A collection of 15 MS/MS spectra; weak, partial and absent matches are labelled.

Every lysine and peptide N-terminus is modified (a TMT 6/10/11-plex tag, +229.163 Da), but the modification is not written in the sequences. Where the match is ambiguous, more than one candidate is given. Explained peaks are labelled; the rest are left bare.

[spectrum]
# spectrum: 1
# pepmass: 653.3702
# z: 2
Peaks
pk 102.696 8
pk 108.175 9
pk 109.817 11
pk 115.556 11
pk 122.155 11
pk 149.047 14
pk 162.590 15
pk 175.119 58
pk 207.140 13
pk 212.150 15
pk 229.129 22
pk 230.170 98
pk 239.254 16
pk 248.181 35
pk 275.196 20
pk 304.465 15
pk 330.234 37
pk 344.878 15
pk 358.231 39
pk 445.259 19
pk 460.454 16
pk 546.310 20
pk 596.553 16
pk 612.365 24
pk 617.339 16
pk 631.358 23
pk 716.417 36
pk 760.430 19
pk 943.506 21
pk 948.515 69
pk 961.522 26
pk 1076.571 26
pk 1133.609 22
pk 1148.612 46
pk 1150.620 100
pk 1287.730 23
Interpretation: no confident match

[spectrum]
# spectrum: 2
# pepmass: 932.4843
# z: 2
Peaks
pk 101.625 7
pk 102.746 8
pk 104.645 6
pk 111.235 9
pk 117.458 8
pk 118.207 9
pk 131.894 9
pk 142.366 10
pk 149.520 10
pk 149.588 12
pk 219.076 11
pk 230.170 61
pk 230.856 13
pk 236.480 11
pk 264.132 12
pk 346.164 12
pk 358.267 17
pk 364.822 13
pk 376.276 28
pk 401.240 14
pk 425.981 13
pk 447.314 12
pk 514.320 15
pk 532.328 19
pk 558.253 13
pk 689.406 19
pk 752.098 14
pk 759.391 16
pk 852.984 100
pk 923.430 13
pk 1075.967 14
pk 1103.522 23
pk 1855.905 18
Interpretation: unknown

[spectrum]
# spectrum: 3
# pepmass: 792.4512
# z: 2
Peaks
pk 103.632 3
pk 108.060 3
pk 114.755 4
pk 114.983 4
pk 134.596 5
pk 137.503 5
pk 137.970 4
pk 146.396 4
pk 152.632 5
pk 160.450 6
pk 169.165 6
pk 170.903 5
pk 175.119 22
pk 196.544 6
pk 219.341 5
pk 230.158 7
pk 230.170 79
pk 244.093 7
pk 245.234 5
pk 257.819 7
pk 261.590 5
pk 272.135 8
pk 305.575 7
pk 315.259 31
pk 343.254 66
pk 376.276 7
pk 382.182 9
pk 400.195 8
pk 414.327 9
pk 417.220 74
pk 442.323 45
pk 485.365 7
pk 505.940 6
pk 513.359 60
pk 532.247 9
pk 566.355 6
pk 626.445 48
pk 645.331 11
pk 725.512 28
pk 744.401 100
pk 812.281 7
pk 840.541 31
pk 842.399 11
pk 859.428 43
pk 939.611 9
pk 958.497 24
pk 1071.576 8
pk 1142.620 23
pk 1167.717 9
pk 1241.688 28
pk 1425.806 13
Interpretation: unassigned

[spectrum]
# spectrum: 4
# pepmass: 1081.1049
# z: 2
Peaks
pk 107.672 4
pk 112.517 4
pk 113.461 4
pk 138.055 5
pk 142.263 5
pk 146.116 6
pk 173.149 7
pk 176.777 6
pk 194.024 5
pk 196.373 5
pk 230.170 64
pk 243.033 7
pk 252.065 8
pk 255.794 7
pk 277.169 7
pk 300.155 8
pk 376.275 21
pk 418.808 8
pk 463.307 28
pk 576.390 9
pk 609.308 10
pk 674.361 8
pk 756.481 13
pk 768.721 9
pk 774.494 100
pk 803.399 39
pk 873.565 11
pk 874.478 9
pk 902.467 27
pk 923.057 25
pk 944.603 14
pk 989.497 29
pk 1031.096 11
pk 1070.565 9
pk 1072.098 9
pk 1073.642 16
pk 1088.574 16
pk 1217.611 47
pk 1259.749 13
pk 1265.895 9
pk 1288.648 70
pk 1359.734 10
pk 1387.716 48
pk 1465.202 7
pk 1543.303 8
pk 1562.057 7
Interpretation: not identified

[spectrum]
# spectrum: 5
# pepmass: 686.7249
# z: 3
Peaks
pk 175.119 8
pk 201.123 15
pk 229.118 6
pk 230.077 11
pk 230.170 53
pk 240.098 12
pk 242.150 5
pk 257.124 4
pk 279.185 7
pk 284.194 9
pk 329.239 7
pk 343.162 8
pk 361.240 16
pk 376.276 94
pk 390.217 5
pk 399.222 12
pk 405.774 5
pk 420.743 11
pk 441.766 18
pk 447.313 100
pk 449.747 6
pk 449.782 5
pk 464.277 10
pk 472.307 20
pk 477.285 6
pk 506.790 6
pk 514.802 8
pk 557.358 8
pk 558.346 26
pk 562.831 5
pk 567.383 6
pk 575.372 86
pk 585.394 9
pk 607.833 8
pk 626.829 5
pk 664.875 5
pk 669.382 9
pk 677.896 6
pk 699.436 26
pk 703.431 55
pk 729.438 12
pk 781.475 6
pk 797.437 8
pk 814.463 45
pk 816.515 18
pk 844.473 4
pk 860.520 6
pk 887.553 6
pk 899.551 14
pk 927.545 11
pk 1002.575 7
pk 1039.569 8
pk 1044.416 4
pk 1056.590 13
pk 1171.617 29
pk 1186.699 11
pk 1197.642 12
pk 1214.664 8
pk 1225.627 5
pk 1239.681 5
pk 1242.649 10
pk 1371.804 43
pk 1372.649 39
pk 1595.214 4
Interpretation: unknown

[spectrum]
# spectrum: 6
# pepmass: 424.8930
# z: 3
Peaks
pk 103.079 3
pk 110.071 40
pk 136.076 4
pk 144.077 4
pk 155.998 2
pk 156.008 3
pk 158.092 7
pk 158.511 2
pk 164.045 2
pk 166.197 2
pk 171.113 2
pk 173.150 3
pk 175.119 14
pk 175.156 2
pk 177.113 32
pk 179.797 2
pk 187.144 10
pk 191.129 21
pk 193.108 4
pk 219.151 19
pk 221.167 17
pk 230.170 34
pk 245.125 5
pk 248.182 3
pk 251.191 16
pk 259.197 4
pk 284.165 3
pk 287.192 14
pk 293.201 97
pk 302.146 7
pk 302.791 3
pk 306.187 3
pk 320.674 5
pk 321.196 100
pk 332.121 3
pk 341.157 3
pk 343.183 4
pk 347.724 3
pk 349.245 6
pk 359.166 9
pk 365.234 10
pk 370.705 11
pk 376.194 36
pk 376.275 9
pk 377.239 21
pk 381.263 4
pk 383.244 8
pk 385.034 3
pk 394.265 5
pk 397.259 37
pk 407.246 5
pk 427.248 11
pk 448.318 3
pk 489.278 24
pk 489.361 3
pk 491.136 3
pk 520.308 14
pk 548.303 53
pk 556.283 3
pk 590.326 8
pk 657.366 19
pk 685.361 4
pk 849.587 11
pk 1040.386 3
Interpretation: unidentified

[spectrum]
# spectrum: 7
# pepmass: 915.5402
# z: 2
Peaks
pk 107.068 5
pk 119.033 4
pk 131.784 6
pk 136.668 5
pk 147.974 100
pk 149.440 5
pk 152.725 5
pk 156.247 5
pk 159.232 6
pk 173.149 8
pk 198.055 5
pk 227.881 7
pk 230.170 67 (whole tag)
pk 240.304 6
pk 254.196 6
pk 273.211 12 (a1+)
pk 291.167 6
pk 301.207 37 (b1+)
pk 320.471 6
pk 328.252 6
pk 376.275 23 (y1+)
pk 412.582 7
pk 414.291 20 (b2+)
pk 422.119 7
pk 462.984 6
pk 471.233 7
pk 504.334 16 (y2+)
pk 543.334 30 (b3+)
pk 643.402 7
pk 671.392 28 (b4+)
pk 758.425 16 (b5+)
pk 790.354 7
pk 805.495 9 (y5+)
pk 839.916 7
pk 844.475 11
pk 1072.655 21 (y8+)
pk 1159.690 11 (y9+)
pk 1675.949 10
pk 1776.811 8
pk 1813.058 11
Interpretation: ALEQSPGLSTLQK, 99%
Modified residues: only the fixed ones
Species: Canis lupus
Order not shown by the fragments: P6-L8, S9-L11

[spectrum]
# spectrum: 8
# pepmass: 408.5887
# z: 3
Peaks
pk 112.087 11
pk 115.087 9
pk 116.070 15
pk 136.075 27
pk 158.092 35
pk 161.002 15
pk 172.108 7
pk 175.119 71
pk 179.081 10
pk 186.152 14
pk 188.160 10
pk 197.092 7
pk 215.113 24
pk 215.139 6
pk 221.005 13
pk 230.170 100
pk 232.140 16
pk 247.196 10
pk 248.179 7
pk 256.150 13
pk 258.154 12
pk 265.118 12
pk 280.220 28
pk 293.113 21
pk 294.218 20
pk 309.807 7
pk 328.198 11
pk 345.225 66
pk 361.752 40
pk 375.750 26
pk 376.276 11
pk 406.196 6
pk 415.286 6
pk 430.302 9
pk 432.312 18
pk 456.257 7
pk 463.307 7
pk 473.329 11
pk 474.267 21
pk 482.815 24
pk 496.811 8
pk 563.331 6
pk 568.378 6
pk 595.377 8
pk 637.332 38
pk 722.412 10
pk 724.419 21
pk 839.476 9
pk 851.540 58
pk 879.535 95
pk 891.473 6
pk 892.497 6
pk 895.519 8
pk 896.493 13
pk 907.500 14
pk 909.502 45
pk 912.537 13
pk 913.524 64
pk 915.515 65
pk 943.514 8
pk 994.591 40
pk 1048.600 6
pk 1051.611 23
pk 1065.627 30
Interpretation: no peptide assigned

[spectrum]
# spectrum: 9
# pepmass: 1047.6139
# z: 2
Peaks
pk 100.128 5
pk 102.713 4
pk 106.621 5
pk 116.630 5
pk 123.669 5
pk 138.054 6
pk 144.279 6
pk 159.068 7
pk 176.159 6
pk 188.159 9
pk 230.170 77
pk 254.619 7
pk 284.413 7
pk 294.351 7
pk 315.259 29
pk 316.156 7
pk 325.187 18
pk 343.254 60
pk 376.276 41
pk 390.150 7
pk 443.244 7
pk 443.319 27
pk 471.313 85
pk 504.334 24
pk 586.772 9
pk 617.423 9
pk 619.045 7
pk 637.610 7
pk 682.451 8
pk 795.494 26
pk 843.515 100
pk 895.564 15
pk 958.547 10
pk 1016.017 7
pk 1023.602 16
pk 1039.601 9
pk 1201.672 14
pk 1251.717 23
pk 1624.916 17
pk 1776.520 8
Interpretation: unknown

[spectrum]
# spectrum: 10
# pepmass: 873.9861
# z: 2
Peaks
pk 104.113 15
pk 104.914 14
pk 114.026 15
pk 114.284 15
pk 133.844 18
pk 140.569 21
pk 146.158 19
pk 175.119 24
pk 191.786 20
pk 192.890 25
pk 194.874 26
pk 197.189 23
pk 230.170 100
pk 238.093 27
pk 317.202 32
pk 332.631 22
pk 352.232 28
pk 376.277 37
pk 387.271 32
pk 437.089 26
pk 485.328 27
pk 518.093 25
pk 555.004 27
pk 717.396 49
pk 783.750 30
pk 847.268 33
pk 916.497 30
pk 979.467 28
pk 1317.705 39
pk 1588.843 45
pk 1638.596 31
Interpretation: no reliable match

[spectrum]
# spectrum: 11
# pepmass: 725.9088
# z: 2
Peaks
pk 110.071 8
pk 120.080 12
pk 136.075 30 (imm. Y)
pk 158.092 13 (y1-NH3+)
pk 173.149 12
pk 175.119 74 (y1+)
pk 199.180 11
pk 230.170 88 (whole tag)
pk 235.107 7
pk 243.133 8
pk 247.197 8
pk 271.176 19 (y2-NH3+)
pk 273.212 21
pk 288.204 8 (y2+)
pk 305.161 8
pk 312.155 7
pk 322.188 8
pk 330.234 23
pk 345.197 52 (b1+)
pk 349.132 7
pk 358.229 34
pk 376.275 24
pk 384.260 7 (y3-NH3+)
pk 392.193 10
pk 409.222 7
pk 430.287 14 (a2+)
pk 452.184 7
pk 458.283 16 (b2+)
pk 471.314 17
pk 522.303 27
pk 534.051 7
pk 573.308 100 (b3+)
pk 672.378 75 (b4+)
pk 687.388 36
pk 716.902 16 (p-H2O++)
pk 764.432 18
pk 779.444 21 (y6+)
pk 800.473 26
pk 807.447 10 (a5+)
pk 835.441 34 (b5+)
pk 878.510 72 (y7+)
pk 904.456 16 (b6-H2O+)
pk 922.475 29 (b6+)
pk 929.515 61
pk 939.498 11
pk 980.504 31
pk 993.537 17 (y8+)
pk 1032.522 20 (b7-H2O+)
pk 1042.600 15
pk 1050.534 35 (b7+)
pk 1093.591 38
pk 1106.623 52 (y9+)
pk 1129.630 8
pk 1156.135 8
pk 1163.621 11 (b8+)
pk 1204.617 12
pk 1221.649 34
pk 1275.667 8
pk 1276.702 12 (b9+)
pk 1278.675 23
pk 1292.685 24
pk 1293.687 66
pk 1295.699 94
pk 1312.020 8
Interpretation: DIDVYSQILR, 99%
Modified residues: only the fixed ones
Species: Canis lupus
Order not shown by the fragments: none

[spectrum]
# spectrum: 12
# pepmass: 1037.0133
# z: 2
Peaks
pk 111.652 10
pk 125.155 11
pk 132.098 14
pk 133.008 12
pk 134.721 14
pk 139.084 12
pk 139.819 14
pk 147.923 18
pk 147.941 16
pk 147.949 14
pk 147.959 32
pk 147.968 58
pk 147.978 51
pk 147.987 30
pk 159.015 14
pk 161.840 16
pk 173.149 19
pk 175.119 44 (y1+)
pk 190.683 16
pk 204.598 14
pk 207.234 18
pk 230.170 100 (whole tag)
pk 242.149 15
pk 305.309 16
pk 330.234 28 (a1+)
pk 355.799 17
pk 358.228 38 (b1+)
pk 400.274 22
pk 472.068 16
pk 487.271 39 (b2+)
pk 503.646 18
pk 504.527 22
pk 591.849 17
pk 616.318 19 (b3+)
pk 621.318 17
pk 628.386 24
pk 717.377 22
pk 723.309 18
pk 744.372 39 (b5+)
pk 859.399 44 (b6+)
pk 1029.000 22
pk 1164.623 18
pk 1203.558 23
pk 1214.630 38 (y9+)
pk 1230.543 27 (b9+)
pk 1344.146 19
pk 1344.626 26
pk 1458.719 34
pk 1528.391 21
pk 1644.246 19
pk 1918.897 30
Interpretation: QEEGADNQELQQLWR, 90%
Modified residues: only the fixed ones
Order not shown by the fragments: G4-A5, N7-E9, L10-W14

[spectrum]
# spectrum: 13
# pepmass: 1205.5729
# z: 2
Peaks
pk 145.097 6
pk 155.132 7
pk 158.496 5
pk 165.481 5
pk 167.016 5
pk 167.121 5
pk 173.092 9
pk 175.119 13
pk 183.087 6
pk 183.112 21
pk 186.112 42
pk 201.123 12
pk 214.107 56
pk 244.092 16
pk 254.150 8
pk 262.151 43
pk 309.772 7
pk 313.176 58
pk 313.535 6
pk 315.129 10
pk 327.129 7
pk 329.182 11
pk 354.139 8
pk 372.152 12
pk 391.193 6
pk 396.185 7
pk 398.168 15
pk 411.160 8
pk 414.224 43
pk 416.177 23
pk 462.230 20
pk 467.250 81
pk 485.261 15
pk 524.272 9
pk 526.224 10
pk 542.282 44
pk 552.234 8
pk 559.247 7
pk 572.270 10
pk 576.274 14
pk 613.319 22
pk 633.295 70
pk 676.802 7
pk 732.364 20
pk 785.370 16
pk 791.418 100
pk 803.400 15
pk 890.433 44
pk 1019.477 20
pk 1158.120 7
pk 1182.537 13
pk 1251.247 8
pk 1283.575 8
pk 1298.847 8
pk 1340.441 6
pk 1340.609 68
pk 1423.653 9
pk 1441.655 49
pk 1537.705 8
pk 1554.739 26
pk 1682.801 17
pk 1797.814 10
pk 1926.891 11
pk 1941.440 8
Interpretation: unassigned

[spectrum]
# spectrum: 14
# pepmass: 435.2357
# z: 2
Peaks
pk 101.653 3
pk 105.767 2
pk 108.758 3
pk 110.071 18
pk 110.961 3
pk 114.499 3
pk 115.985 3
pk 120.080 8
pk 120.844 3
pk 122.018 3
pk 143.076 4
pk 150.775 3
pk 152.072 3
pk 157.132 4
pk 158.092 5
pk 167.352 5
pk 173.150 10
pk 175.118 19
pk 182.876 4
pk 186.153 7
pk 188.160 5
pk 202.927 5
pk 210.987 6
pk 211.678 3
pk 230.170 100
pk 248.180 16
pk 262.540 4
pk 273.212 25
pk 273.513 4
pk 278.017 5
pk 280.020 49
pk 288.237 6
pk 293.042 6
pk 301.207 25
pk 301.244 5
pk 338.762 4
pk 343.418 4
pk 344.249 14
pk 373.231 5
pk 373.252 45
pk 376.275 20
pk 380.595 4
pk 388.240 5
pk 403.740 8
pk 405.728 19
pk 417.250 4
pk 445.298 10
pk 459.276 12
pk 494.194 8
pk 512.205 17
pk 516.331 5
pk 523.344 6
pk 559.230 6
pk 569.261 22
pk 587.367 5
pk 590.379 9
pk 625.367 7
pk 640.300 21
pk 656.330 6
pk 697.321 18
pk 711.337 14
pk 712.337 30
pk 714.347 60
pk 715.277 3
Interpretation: unknown

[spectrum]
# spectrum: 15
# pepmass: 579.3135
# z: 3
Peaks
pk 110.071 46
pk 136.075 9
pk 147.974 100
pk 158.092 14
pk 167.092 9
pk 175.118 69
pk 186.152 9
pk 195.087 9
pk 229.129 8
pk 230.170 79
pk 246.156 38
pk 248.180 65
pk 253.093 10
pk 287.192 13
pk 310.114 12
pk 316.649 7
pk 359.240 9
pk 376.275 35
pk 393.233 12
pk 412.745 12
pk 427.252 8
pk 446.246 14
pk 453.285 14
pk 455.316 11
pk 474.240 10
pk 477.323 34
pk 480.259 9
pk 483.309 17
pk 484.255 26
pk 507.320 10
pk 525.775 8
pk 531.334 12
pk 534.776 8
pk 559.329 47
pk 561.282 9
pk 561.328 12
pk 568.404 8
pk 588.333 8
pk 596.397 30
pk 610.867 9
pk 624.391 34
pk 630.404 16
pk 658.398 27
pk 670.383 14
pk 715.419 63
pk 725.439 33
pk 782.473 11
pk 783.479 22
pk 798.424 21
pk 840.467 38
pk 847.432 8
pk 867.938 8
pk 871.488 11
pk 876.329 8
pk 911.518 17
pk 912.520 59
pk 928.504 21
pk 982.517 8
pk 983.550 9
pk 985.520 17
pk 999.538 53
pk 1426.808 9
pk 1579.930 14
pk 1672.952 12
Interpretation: no peptide assigned

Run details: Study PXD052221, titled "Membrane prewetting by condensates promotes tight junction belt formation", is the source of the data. Source species: Canis lupus familiaris. Proteolytic enzyme: trypsin. Source instrument: Orbitrap Fusion Lumos.